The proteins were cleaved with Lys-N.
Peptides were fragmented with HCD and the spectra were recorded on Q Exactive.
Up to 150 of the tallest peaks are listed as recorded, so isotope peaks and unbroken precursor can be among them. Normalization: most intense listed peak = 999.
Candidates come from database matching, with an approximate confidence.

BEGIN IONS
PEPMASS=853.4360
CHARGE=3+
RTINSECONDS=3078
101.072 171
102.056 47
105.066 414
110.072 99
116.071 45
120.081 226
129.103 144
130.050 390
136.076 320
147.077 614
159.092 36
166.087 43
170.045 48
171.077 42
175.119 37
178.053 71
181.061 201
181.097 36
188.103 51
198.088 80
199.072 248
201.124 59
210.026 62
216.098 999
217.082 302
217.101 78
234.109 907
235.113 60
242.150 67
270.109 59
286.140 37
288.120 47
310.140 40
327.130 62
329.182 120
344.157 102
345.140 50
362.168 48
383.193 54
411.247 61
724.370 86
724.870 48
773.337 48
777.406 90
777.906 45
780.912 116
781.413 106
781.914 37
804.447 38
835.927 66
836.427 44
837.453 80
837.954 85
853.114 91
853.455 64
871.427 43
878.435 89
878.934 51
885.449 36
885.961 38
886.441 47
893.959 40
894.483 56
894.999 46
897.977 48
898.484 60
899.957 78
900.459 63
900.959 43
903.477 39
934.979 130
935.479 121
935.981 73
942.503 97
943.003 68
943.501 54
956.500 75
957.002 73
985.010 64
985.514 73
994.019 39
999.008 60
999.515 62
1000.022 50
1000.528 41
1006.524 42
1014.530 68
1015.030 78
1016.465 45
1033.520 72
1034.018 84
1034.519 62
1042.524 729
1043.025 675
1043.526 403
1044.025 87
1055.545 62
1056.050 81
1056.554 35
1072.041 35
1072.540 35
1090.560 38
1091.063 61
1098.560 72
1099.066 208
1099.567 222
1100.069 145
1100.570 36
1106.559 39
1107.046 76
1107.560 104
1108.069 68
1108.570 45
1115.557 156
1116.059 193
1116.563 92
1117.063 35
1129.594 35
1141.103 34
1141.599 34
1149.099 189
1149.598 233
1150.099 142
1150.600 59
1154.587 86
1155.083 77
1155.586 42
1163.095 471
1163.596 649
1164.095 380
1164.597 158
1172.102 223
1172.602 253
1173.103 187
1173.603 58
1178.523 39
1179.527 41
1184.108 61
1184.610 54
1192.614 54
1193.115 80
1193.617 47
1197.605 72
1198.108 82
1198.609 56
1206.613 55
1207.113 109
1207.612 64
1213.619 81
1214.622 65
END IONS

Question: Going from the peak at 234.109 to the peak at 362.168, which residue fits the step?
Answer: The spacing comes out at 128.059. That corresponds to glutamine (Q), residue mass 128.059.

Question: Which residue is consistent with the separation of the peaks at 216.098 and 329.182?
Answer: Peak-to-peak difference 113.084; matches leucine or isoleucine (L/I), residue mass 113.084.

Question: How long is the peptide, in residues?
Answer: It contains 23 residues.

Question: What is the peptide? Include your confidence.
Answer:
1. SQLSDLQGRLDEATRQIGDLQSQ, probability 0.99

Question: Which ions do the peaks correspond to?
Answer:
y1: 147.077
y2: 234.109
y3: 362.168
y16++: 893.959
y18++: 1014.530
y19++: 1072.041
y20++: 1115.557
y21++: 1172.102
b2: 216.098
b3: 329.182
b11: 1213.619
b15++: 835.927
b16++: 899.957
b17++: 956.500
b18++: 985.010
b19++: 1042.524
b20++: 1099.066
b21++: 1163.095
b22++: 1206.613
y1-NH3: 130.050
y2-NH3: 217.082
y3-H2O: 344.157
y3-NH3: 345.140
y16-NH3++: 885.449
y20-H2O++: 1106.559
y20-NH3++: 1107.046
b2-H2O: 198.088
b2-NH3: 199.072
b19-H2O++: 1033.520
b20-NH3++: 1090.560
b21-NH3++: 1154.587
b22-H2O++: 1197.605
a2: 188.103
int. LS: 201.124
int. QL: 242.150
int. IGD: 286.140
imm(Q): 101.072
imm(E): 102.056
b2 isotope: 217.101
y2 isotope: 235.113
b15++ isotope: 836.427
b16++ isotope: 900.459
b16++ 2nd isotope: 900.959
b17++ isotope: 957.002
b18++ isotope: 985.514
y18++ isotope: 1015.030
b19-H2O++ isotope: 1034.018
b19-H2O++ 2nd isotope: 1034.519
b19++ isotope: 1043.025
b19++ 2nd isotope: 1043.526
b19++ 3rd isotope: 1044.025
y19++ isotope: 1072.540
b20-NH3++ isotope: 1091.063
b20++ isotope: 1099.567
b20++ 2nd isotope: 1100.069
b20++ 3rd isotope: 1100.570
y20++ isotope: 1116.059
y20++ 2nd isotope: 1116.563
y20++ 3rd isotope: 1117.063
b21-NH3++ isotope: 1155.083
b21-NH3++ 2nd isotope: 1155.586
b21++ isotope: 1163.596
b21++ 2nd isotope: 1164.095
b21++ 3rd isotope: 1164.597
y21++ isotope: 1172.602
y21++ 2nd isotope: 1173.103
y21++ 3rd isotope: 1173.603
b22-H2O++ isotope: 1198.108
b22-H2O++ 2nd isotope: 1198.609
b22++ isotope: 1207.113
b22++ 2nd isotope: 1207.612
b11 isotope: 1214.622

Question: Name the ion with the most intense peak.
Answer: m/z: 216.098 | Ion: b2 | Description: the first 2 residues (SQ), charge 1+

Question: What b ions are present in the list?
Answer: b2, b3, b11, b15, b16, b17, b18, b19, b20, b21 and b22.

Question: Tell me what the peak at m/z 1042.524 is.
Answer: The peak at m/z 1042.524 is b19++: the first 19 residues (SQLSDLQGRLDEATRQIGD), charge 2+.

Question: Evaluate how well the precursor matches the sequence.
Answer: The deviation from the calculated m/z of 853.4317 is +5.1 ppm.